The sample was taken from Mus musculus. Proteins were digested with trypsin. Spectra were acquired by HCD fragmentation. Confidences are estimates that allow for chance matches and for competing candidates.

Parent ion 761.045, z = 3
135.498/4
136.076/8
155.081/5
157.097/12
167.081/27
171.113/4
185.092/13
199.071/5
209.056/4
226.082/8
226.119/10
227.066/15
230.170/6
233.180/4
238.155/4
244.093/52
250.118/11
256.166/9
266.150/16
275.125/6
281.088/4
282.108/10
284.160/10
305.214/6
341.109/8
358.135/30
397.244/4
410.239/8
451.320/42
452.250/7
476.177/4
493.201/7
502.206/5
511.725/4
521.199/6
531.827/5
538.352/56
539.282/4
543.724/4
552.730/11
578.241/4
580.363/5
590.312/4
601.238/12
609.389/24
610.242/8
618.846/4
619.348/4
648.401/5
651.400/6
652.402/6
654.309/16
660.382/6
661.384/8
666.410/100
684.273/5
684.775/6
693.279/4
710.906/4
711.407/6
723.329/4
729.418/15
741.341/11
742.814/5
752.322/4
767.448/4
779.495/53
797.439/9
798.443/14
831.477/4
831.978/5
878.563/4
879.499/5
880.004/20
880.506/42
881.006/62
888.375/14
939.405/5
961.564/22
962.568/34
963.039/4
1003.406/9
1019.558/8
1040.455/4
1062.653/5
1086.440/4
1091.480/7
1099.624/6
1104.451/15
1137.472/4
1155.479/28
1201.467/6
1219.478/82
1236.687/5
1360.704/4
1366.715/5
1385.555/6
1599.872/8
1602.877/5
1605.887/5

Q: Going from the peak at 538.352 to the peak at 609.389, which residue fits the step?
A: The gap equals 71.037 and corresponds to alanine (A), which has a residue mass of 71.037.

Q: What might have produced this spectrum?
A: [TMTpro]-M[Oxidation]SDSM[Oxidation]DTDPSVLGASK[TMTpro], 0.99

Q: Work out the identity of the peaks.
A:
451.32  y1
538.35  y2
609.39  y3
666.41  y4
779.50  y5
878.56  y6
1062.65  y8
531.83  y8^2
452.25  b1
539.28  b2
654.31  b3
741.34  b4
888.38  b5
1003.41  b6
1104.45  b7
1219.48  b8
648.40  y4-H2O
590.31  b3-CH4SO
723.33  b4-H2O
939.41  b6-CH4SO
1040.46  b7-CH4SO
1086.44  b7-H2O
1155.48  b8-CH4SO
1201.47  b8-H2O
1385.56  b10-H2O
266.15  int. PSV-H2O
284.16  int. PSV
397.24  int. PSVL
305.21  intact tag

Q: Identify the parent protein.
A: Ras-related protein Rab-3B (Rab3b, Q9CZT8), residues 187 to 202.

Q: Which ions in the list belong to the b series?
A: b1, b2, b3, b4, b5, b6, b7 and b8.

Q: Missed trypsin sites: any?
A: No missed sites.

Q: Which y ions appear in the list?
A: y1, y2, y3, y4, y5, y6 and y8.